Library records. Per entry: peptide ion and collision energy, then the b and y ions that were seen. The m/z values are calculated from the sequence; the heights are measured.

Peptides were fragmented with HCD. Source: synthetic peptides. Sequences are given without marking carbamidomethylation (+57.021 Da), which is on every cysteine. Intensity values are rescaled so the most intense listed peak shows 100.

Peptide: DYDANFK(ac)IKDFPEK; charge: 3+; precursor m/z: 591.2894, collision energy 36
147.113 40 y1
276.155 15 y2
279.098 35 b2
373.208 100 y3
394.124 16 b3
520.277 74 y4
523.798 18 y8++
597.332 28 y9++
635.304 32 y5
654.353 21 y10++
689.872 18 y11++
747.385 30 y12++
763.398 45 y6
876.483 58 y7
1046.588 36 y8
1193.656 16 y9
1307.699 4 y10

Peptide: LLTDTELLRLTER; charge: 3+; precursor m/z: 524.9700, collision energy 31
175.119 4 y1
227.175 8 b2
450.785 2 y7++
515.306 1 y8++
565.830 16 y9++
623.344 10 y10++
673.867 100 y11++
730.409 18 y12++

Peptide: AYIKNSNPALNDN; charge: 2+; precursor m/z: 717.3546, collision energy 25
133.061 12 y1
235.108 37 b2
248.088 32 y2
348.192 16 b3
362.131 77 y3
444.732 23 b8++
475.215 33 y4
476.287 5 b4
480.251 38 b9++
536.793 13 b10++
546.252 5 y5
590.330 6 b5
593.814 5 b11++
600.304 9 y11++
643.305 100 y6
651.328 15 b12++
677.362 11 b6
681.836 1 y12++
757.348 10 y7
791.405 79 b7
844.380 1 y8
888.457 4 b8
958.422 3 y9
959.495 42 b9
1072.579 50 b10
1086.517 14 y10
1186.621 9 b11
1199.601 7 y11
1301.648 3 b12

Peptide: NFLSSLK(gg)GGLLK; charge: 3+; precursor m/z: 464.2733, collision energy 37
147.113 43 y1
260.197 25 y2
262.119 19 b2
365.235 3 y6++
373.281 5 y3
375.203 15 b3
421.777 9 y7++
430.302 13 y4
465.293 4 y8++
487.324 100 y5
508.809 5 y9++
565.351 3 y10++
729.462 39 y6
842.546 13 y7
929.578 16 y8
1016.610 18 y9

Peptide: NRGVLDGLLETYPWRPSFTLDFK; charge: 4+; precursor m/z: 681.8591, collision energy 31
147.113 20 y1
294.181 53 y2
356.690 3 b7++
409.208 9 y3
413.233 7 b8++
427.241 10 b4
465.247 8 y11+++
522.292 3 y4
540.325 5 b5
648.840 5 y10++
655.352 17 b6
697.367 91 y11++
712.374 83 b7
770.408 3 y6
778.898 31 y12++
825.458 100 b8
829.422 53 y13++
893.944 52 y14++
938.542 21 b9
950.486 32 y15++
954.493 9 y8
1067.584 5 b10
1393.726 5 y11

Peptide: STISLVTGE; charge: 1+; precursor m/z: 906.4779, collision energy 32
148.060 13 y1
189.087 37 b2
205.082 18 y2
302.171 53 b3
306.130 66 y3
389.203 100 b4
405.198 21 y4
502.287 58 b5
601.356 32 b6